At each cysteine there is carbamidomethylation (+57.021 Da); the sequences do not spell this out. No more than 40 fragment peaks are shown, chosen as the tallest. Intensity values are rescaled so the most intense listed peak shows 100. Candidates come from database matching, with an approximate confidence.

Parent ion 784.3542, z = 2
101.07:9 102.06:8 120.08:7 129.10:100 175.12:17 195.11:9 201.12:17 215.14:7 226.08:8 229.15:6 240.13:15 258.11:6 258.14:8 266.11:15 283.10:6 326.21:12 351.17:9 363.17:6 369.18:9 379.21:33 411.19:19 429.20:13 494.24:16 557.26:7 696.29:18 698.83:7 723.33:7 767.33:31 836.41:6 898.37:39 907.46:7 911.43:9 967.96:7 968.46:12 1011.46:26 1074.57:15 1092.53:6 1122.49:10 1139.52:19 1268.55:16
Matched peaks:
mz,ion
898.37,y8
379.21,y3
767.33,y7
1011.46,y9
411.19,b3-H2O
1139.52,y10
696.29,y6
175.12,y1
1268.55,y11
494.24,y4
240.13,int(KE-H2O)
429.20,b3
1122.49,y10-NH3
101.07,Imm-Q
258.14,int(KE)
102.06,Imm-E
120.08,Imm-F
698.83,y12²⁺
557.26,b4
258.11,int(EQ)
Suggested sequence: [Acetyl]-EKEQLMASDDFGR (99%)
PTMs: acetylation on the N-terminus; Calculated monoisotopic mass: 1566.6984 Da; Precursor error: -2.9 ppm; Explained intensity: 54%; Bonds covered: 10 of 12; Taxon: Homo sapiens; Measured neutral mass: 1566.694 Da; Order taken from the database: S8-D9, F11-G12

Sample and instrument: The sample derives from Homo sapiens. Sample conditions: run type: fraction series; material: post-mortem brain tissue; clinical group: dementia; fraction: ERLIC fraction 12. The peptides result from digestion with trypsin. MS2 fragmentation method: HCD.